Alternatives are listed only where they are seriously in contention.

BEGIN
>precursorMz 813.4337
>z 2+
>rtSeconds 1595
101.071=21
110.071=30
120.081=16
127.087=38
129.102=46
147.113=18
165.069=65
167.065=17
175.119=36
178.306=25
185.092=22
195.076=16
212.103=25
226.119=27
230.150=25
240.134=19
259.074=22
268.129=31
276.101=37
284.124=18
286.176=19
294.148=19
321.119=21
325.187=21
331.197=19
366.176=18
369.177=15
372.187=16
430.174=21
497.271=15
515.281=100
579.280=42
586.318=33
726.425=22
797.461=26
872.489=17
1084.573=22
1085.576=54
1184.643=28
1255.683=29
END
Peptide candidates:
#1 ASNVAVSAEAPQVQVR	favoured
Measured neutral mass: 1624.853 Da
Ion assignments: 175.119 -> y1, 797.461 -> y7, 726.425 -> y6, 1084.573 -> y10, 101.071 -> imm. Q, 372.187 -> b4

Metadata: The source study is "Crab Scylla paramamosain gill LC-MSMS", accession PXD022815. The sample was prepared from Scylla paramamosain. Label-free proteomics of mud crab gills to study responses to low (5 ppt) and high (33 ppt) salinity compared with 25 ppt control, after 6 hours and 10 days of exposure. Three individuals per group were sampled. The protein sample was treated with trypsin for digestion. Mass spectrometer: Orbitrap Fusion Lumos. Fragmentation method: HCD.